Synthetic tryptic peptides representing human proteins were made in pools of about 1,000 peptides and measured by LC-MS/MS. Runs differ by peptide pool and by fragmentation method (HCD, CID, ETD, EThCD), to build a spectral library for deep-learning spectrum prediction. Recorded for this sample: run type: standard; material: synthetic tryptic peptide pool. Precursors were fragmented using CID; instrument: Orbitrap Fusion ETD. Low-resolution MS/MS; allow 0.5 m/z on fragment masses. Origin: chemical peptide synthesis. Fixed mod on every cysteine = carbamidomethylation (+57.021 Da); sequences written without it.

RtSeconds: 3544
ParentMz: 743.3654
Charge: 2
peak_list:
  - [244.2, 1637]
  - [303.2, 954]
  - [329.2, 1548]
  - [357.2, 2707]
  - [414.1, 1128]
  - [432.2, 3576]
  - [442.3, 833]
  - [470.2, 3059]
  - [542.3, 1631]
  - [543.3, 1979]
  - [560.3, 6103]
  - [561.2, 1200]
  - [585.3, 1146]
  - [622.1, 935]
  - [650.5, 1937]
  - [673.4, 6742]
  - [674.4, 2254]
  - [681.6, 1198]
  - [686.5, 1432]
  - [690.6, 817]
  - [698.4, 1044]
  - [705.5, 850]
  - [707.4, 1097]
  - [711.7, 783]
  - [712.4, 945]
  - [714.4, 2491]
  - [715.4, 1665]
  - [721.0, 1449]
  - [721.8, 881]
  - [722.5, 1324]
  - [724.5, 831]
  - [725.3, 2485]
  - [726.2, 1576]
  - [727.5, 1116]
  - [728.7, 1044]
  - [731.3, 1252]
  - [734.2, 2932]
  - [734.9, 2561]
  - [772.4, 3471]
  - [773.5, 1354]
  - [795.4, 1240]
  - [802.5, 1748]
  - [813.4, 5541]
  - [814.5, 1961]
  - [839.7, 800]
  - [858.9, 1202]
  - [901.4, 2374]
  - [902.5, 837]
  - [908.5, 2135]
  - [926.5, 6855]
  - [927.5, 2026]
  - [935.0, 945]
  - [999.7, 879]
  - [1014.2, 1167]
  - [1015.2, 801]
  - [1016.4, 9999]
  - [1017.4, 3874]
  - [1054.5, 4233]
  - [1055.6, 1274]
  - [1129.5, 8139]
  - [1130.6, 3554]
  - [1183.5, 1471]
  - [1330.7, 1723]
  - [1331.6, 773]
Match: DAGLLDEVIQEFH, 99%
Molecular formula: C66H100N16O23 | Calculated mass: 1484.7147 Da | Mass error: +1.0 ppm | Share of listed intensity explained: 73% | Bonds covered: 11 of 12 | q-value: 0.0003
Assigned peaks: 303.2: y2, 432.2: y3, 560.3: y4, 673.4: y5, 772.4: y6, 901.4: y7, 1016.4: y8, 1129.5: y9, 622.1: y10²⁺, 650.5: y11²⁺, 244.2: b3, 357.2: b4, 470.2: b5, 585.3: b6, 714.4: b7, 813.4: b8, 926.5: b9, 1054.5: b10, 1183.5: b11, 1330.7: b12, 543.3: y4-NH3, 795.4: b8-H2O, 908.5: b9-H2O, 329.2: a4, 442.3: a5, 561.2: y4 13C, 674.4: y5 13C, 773.5: y6 13C, 814.5: b8 13C, 902.5: y7 13C, 927.5: b9 13C, 1017.4: y8 13C, 1055.6: b10 13C, 1130.6: y9 13C, 1331.6: b12 13C